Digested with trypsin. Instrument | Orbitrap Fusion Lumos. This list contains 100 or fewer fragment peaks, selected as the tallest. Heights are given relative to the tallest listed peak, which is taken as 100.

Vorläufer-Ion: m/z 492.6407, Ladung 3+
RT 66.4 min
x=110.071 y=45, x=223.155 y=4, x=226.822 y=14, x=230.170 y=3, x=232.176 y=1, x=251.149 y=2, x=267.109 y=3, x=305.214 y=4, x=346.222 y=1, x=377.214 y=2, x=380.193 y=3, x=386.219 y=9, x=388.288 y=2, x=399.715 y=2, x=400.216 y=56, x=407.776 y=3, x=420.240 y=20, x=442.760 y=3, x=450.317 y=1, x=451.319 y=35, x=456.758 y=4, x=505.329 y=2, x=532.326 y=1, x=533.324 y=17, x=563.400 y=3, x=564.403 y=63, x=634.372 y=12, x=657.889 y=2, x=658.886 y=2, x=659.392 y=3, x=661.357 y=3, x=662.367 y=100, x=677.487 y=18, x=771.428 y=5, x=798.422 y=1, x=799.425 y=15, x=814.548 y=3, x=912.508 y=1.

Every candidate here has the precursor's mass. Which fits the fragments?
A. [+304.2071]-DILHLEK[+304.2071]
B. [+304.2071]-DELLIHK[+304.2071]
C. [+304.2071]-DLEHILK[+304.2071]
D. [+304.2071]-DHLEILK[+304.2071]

C, which is [+304.2071]-DLEHILK[+304.2071]. b and y ions matched: 3 for A, 5 for B, 12 for C and 8 for D.

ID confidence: 99%
Identified fragments:
imm. H: 110.07
int(HI-CO): 223.16
int(HI): 251.15
int(EH): 267.11
whole tag: 305.21
int(LEH): 380.19
b4 2+: 400.22
y4 2+: 407.78
b1: 420.24
y1: 451.32
b5 2+: 456.76
a2: 505.33
b2: 533.32
y2: 564.40
a3: 634.37
b3: 662.37
y3: 677.49
a4: 771.43
b4: 799.43
y4: 814.55
b5: 912.51